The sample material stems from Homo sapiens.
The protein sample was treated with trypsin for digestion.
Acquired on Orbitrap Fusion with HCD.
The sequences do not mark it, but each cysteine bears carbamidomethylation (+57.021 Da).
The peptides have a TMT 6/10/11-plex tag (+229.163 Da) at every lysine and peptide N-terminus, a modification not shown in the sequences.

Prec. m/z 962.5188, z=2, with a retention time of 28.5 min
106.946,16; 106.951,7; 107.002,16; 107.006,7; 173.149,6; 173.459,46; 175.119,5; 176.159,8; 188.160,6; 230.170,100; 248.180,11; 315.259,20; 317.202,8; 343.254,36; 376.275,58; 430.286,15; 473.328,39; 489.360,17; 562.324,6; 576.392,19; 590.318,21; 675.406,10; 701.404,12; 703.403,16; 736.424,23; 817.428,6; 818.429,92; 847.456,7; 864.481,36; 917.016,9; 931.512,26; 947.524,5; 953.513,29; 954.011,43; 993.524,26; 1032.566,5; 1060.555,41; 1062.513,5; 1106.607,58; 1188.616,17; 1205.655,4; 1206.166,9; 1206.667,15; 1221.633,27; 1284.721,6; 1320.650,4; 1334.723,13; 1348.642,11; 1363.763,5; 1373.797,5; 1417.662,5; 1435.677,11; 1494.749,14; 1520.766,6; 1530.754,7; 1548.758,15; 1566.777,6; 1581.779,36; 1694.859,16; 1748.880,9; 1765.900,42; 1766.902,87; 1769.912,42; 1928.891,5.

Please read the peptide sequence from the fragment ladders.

The neutral mass of the precursor (m/z 962.5188, 2+) is 1923.023 Da.

y series from the C-terminal end, starting value H2O + H+ (19.018):
y1 376.275: +357.257 = K(+229.16)
y2 489.360: +113.085 = L/I
y3 576.392: +87.032 = S
y4 736.424: +160.032 = C(+57.02)
y5 864.481: +128.057 = Q
y6 993.524: +129.043 = E
y7 1106.607: +113.083 = L/I
y8 1221.633: +115.026 = D
y9 1334.723: +113.090 = L/I
y10 1494.749: +160.026 = C(+57.02)
y11 1581.779: +87.030 = S
The gap from the last y ion to the whole peptide (MH+) is 342.25, which corresponds to L/I with the terminal +229.16

b ions read from the N-terminal end; the starting point is a proton (1.007):
b1 343.254: +342.247 = L/I with the terminal +229.16
b2 430.286: +87.032 = S
b3 590.318: +160.032 = C(+57.02)
b4 703.403: +113.085 = L/I
b5 818.429: +115.026 = D
b6 931.512: +113.083 = L/I
b7 1060.555: +129.043 = E
b8 1188.616: +128.061 = Q
b9 1348.642: +160.026 = C(+57.02)
b10 1435.677: +87.035 = S
b11 1548.758: +113.081 = L/I
MH+ - H2O - last b ion: 357.26 = K(+229.16)

LSCLDLEQCSLK, calculated mass 1923.021 Da, is the peptide that was matched. These steps cannot tell L from I.

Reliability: high, 99%
Interpreted peaks: 230.170 = whole tag, 818.429 = b5, 1106.607 = y7, 376.275 = y1, 954.011 = prec-NH3++, 1060.555 = b7, 343.254 = b1, 1581.779 = y11, 864.481 = y5, 953.513 = prec-H2O++, 1221.633 = y8, 993.524 = y6, 931.512 = b6, 736.424 = y4, 590.318 = b3, 315.259 = a1, 576.392 = y3, 1188.616 = b8, 489.360 = y2, 703.403 = b4, 1548.758 = b11, 430.286 = b2, 1494.749 = y10, 1334.723 = y9, 1435.677 = b10, 1348.642 = b9, 675.406 = a4, 1530.754 = b11-H2O, 847.456 = y5-NH3, 1520.766 = a11, 562.324 = a3, 1032.566 = a7, 1417.662 = b10-H2O, 1320.650 = a9